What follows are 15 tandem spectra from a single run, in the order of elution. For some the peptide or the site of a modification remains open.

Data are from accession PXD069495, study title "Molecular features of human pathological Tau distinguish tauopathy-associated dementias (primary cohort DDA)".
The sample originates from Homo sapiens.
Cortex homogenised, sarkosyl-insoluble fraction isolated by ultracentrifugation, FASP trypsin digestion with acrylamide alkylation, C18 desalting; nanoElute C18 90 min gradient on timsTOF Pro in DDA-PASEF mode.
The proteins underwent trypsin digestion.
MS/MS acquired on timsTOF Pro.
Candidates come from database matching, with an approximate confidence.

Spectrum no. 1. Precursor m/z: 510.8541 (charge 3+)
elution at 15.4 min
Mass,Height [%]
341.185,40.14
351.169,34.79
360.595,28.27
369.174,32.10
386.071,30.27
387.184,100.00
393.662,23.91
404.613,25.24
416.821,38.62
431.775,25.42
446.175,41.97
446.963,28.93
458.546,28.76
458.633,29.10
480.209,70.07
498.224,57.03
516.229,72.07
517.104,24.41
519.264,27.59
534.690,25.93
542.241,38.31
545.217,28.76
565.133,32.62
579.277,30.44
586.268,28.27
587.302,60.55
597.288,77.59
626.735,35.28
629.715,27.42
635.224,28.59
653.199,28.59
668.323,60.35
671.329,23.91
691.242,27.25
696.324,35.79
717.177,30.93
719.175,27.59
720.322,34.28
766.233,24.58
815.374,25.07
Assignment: EKEEVAEEAQSGGD with an iron(III) ion in place of three protons (+52.911 Da) (unlocalised) (about even, 40%)
Annotated peaks:
m/z 387.184: b3
m/z 597.288: b5-H2O
m/z 516.229: b4
m/z 668.323: b6-H2O
m/z 498.224: b4-H2O
m/z 369.174: b3-H2O
m/z 534.690: b9++
m/z 815.374: b7

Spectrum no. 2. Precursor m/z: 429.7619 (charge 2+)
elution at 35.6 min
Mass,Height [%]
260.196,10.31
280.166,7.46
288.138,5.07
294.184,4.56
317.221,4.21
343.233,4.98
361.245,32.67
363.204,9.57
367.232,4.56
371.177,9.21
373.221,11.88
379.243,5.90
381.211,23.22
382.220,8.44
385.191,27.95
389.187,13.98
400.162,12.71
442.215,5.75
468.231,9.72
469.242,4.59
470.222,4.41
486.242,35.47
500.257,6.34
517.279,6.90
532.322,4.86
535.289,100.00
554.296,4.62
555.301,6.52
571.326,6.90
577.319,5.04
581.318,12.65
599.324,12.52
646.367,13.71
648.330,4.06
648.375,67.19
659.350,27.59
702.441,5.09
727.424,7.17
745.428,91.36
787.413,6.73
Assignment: IPIC[Propionamide]TLK (almost certain, 99%)
Annotated peaks:
m/z 535.289: y4
m/z 745.428: y6
m/z 648.375: y5
m/z 361.245: y3
m/z 385.191: PIC[Propionamide] internal
m/z 389.187: IC[Propionamide]T internal
m/z 581.318: b5-H2O
m/z 599.324: b5
m/z 373.221: y6++
m/z 260.196: y2
m/z 371.177: IC[Propionamide]T-H2O internal
m/z 727.424: y6-H2O
m/z 517.279: y4-H2O
m/z 571.326: a5
m/z 288.138: IC[Propionamide] internal
m/z 343.233: y3-H2O

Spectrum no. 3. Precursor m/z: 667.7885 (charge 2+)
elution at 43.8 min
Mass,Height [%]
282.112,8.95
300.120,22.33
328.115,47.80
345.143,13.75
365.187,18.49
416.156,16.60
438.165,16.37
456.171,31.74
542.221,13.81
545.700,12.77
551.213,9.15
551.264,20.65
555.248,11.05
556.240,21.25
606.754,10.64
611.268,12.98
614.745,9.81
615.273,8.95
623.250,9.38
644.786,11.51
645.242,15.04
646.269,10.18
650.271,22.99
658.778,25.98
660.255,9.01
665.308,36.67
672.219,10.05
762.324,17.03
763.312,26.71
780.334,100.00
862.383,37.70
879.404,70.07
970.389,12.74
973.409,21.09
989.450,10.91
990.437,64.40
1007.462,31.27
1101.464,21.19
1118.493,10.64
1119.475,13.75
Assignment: DTE[Dehydrated]QVDNWMSK (less likely, 35%); or DT[Dehydrated]EQVDNWMSK (less likely, 35%); or D[Dehydrated]TEQVDNWMSK (less likely, 20%)
The peaks do not settle the modification site.
Annotated peaks, taking the likeliest candidate:
m/z 780.334: y6
m/z 879.404: y7
m/z 990.437: y8-NH3
m/z 328.115: b3
m/z 862.383: y7-NH3
m/z 665.308: y5
m/z 456.171: b4
m/z 1007.462: y8
m/z 763.312: y6-NH3
m/z 658.778: precursor-H2O++
m/z 300.120: a3
m/z 1101.464: y9-NH3
m/z 551.264: y4
m/z 365.187: y3
m/z 762.324: y6-H2O
m/z 416.156: DNW internal
m/z 438.165: b4-H2O
m/z 970.389: b8
m/z 989.450: y8-H2O
m/z 1118.493: y9

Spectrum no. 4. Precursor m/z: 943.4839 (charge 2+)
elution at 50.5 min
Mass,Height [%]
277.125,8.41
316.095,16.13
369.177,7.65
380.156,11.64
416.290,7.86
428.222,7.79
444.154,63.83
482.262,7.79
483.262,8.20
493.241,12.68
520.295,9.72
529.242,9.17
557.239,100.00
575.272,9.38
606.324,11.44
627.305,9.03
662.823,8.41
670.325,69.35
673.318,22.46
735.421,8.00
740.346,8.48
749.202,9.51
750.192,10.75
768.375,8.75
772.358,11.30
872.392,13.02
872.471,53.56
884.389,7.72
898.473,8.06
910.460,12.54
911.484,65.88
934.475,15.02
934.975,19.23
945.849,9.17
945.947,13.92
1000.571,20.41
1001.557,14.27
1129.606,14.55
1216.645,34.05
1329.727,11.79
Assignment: [Glu->pyro-Glu]-EGM[Oxidation]QLISEKPETEAVVK (more likely than not, 75%)
Annotated peaks:
m/z 557.239: b5
m/z 670.325: b6
m/z 911.484: precursor-CH4SO++
m/z 444.154: b4
m/z 872.471: y8
m/z 1216.645: y11
m/z 1000.571: y9
m/z 934.975: precursor-NH3++
m/z 316.095: b3
m/z 934.475: precursor-H2O++
m/z 1129.606: y10
m/z 493.241: b5-CH4SO
m/z 1329.727: y12
m/z 380.156: b4-CH4SO
m/z 606.324: b6-CH4SO
m/z 529.242: a5
m/z 416.290: y4
m/z 428.222: y8-NH3++

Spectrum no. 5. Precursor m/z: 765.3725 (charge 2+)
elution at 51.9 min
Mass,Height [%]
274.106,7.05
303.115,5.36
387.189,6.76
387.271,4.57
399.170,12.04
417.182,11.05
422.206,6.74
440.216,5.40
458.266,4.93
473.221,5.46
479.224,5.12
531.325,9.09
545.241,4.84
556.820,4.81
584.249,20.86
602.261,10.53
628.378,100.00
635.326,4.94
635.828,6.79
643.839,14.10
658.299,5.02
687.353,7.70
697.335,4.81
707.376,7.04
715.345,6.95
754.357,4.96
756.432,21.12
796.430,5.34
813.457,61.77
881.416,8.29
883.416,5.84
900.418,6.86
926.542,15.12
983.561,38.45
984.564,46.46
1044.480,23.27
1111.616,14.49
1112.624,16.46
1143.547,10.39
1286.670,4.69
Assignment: SGEIVYC[Propionamide]GQVFEK (highly likely, 90%)
Annotated peaks:
m/z 1044.480: y8
m/z 1143.547: y9
m/z 881.416: y7
m/z 274.106: b3
m/z 707.376: y6
m/z 387.189: b4

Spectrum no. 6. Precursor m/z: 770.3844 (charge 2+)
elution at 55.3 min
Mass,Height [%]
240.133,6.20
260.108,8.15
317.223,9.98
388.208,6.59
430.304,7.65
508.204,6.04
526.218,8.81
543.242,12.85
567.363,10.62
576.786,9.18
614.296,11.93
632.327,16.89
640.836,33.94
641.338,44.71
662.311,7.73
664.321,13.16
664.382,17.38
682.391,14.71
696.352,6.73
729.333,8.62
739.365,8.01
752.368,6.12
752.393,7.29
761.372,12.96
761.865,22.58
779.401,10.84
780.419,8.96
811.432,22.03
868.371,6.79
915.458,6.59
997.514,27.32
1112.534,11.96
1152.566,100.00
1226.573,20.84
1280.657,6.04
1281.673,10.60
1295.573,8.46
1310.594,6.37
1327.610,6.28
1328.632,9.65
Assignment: MQKPFEDASFALR (more likely than not, 70%)
Annotated peaks:
m/z 1152.566: y10
m/z 641.338: y11++ iso1
m/z 640.836: y11++
m/z 761.865: precursor-NH3++
m/z 664.382: y6
m/z 632.327: b5
m/z 761.372: b6
m/z 779.401: y7
m/z 576.786: y10++
m/z 260.108: b2
m/z 696.352: y12-NH3++
m/z 388.208: b3
m/z 1280.657: y11

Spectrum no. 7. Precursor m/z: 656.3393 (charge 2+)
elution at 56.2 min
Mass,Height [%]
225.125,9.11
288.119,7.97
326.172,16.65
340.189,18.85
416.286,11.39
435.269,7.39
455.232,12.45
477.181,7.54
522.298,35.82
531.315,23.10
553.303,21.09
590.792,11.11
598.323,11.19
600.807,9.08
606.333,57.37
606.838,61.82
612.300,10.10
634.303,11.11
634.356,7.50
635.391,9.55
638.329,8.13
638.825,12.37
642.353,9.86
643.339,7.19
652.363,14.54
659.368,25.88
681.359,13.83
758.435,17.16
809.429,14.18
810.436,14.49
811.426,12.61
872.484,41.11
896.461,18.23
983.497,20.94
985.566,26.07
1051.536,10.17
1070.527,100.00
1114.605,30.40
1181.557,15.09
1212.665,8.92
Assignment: LQSSSC[Propionamide]LSLFR (almost certain, 99%)
Annotated peaks:
m/z 1070.527: y9
m/z 522.298: y4
m/z 983.497: y8
m/z 896.461: y7
m/z 1181.557: y10-NH3
m/z 810.436: y6 iso1
m/z 809.429: y6
m/z 590.792: y10-H2O++
m/z 635.391: y5
m/z 225.125: b2-NH3
m/z 435.269: y3

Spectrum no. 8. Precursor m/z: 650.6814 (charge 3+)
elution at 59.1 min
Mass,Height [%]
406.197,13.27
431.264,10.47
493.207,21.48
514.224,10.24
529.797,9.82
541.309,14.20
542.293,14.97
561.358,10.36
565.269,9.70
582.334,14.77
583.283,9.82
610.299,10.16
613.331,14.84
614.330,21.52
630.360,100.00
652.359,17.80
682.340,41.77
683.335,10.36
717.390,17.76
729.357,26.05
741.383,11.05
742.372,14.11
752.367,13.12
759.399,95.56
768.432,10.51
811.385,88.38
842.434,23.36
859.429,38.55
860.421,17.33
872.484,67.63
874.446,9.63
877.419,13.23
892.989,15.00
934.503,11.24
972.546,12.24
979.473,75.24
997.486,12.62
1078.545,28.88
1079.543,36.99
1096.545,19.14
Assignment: [Glu->pyro-Glu]-EDLDKVEPAVIEAQNAVK (about even, 40%)
Annotated peaks:
m/z 630.360: y6
m/z 759.399: y7
m/z 811.385: b7
m/z 979.473: b9
m/z 872.484: y8
m/z 682.340: b6
m/z 1079.543: b10 iso1
m/z 1078.545: b10
m/z 542.293: y5-NH3
m/z 613.331: y6-NH3
m/z 742.372: y7-NH3
m/z 406.197: b7++
m/z 741.383: y7-H2O
m/z 431.264: y4
m/z 583.283: b5
m/z 565.269: b5-H2O

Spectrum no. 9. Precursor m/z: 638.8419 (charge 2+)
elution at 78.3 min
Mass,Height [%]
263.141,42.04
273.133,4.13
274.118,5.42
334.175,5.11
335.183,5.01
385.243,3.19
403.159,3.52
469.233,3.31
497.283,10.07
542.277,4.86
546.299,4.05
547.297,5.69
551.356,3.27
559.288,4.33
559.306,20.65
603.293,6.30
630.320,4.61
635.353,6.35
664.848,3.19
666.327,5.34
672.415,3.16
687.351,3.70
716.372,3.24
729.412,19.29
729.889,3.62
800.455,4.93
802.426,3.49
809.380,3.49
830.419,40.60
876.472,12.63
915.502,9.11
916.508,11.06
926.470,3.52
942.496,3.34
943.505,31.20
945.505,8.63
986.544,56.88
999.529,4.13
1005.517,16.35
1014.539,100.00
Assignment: RVSMELGGLAPF (highly likely, 85%)
Annotated peaks:
m/z 1014.539: b10
m/z 986.544: a10
m/z 263.141: y2
m/z 830.419: b8
m/z 943.505: b9
m/z 915.502: a9
m/z 603.293: b5
m/z 547.297: b11-H2O++
m/z 334.175: y3
m/z 630.320: precursor-NH3++
m/z 926.470: b9-NH3
m/z 802.426: a8
m/z 716.372: b6

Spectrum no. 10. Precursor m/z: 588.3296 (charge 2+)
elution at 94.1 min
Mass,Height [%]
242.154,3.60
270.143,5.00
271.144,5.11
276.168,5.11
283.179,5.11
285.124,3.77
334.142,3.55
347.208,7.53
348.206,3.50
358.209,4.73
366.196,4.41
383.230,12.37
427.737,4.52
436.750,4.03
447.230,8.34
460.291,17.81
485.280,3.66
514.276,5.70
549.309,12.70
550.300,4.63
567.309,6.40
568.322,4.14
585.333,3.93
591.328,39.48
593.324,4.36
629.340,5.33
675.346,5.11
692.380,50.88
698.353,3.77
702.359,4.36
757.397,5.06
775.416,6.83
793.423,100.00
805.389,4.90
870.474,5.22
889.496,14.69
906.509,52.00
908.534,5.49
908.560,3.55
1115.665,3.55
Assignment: [Formyl]-GAILTTMLATR (highly likely, 85%)
Annotated peaks:
m/z 793.423: y7
m/z 906.509: y8
m/z 692.380: y6
m/z 591.328: y5
m/z 460.291: y4
m/z 889.496: y8-NH3
m/z 383.230: b4
m/z 447.230: LTTM internal
m/z 347.208: y3
m/z 775.416: y7-H2O
m/z 567.309: b6-H2O
m/z 276.168: y2
m/z 675.346: y6-NH3
m/z 270.143: b3
m/z 585.333: b6
m/z 698.353: b7-H2O
m/z 242.154: a3
m/z 334.142: TTM internal

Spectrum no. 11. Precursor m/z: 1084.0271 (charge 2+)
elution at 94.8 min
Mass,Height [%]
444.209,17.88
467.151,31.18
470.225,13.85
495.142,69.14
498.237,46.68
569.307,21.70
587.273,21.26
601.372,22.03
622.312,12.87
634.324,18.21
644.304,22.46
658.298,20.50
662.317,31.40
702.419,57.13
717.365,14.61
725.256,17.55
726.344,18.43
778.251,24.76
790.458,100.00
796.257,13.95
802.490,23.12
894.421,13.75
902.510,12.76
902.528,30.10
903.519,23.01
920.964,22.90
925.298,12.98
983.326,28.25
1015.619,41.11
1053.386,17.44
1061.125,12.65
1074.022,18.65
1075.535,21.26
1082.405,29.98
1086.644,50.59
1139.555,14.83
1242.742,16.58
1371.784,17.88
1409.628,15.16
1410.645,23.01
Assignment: C[Trioxidation]EDVETAEGVALTVTGVAQVK (less likely, 35%)
Annotated peaks:
m/z 495.142: b4
m/z 702.419: y7
m/z 1086.644: y11
m/z 1015.619: y10
m/z 902.528: y9
m/z 778.251: b7-H2O
m/z 601.372: y6
m/z 1371.784: y14
m/z 1242.742: y13
m/z 796.257: b7
m/z 925.298: b8

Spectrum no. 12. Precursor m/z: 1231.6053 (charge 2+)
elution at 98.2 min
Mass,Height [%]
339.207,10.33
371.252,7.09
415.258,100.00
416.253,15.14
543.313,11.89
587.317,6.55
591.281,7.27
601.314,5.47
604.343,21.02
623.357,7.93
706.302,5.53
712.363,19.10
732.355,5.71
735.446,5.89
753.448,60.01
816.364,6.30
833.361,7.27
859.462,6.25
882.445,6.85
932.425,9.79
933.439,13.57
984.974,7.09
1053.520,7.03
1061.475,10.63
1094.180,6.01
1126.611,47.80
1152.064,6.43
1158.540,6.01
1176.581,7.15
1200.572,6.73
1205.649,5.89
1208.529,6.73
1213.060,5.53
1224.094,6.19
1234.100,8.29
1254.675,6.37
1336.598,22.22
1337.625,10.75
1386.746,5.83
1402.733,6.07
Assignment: SSAGSLESNVEFQPFEPLQPSVL (highly likely, 90%)
Annotated peaks:
m/z 415.258: y4
m/z 753.448: y7
m/z 1126.611: y10
m/z 1336.598: b13
m/z 712.363: PFEPLQ internal
m/z 543.313: y5
m/z 1061.475: b11
m/z 932.425: b10
m/z 833.361: b9
m/z 1208.529: b12
m/z 1254.675: y11
m/z 735.446: y7-H2O

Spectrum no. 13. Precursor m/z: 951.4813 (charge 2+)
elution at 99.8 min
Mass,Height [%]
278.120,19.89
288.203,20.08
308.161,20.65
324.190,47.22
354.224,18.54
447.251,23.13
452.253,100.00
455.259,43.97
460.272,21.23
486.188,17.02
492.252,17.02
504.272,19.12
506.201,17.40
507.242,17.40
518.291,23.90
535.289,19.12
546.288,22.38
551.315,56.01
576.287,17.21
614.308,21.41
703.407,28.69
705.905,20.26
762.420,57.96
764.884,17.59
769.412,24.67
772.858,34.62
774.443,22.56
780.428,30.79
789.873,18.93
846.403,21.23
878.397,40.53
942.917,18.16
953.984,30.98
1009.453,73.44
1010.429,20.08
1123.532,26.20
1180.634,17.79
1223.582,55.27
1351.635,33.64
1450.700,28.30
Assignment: [Glu->pyro-Glu]-ELVQVQTLMDNMTLER (more likely than not, 75%)
Annotated peaks:
m/z 452.253: b4
m/z 1009.453: y8
m/z 762.420: b7-H2O
m/z 551.315: b5
m/z 1223.582: y10
m/z 324.190: b3
m/z 455.259: VQVQ internal
m/z 878.397: y7
m/z 1351.635: y11
m/z 780.428: b7
m/z 1450.700: y12
m/z 518.291: y4
m/z 789.873: y13++

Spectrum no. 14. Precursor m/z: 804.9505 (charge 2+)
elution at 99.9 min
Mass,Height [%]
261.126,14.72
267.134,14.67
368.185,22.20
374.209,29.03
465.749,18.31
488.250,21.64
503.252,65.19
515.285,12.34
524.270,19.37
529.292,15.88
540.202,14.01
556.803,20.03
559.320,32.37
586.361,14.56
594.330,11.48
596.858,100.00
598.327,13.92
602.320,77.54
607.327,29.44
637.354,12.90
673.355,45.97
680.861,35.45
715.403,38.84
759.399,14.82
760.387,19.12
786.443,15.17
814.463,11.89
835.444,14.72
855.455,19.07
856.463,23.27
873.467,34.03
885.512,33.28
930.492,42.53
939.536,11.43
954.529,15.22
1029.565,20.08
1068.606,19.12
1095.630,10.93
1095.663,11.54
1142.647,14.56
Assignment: IVPYIEVASLGVTTF (almost certain, 99%)
Annotated peaks:
m/z 715.403: b6
m/z 885.512: b8
m/z 368.185: y3
m/z 524.270: y5
m/z 954.529: b9-H2O
m/z 267.134: y2
m/z 586.361: b5
m/z 1142.647: b11
m/z 637.354: y6
m/z 814.463: b7

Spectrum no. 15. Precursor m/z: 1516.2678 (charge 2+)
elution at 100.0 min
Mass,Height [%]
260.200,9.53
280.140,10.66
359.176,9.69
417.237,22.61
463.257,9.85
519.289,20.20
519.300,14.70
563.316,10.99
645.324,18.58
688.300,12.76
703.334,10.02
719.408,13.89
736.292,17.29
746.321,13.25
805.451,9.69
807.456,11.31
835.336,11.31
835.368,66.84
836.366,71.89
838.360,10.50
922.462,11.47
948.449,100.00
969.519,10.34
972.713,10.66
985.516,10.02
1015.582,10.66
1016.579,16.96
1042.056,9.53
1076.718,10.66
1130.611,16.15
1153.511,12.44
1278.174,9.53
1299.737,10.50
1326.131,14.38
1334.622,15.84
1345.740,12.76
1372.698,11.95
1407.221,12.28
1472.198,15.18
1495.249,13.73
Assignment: AFADAMEVIPSTLAENAGLNPISTVTELR with an M+1 precursor (about even, 50%); or AFADAMEVIPSTLAENAGLN[Deamidated]PISTVTELR (less likely, 10%); or AFADAMEVIPSTLAEN[Deamidated]AGLNPISTVTELR (less likely, 5%); or AFADAMEVIPSTLAENAGLNPISTVTELR[Deamidated] (less likely, 5%)
Annotated peaks, taking the likeliest candidate:
m/z 948.449: b9
m/z 836.366: b8 iso1
m/z 835.368: b8
m/z 736.292: b7
m/z 1016.579: y9 iso1
m/z 1015.582: y9
m/z 1299.737: y12
m/z 805.451: y7
m/z 1042.056: y20++
m/z 1278.174: y24++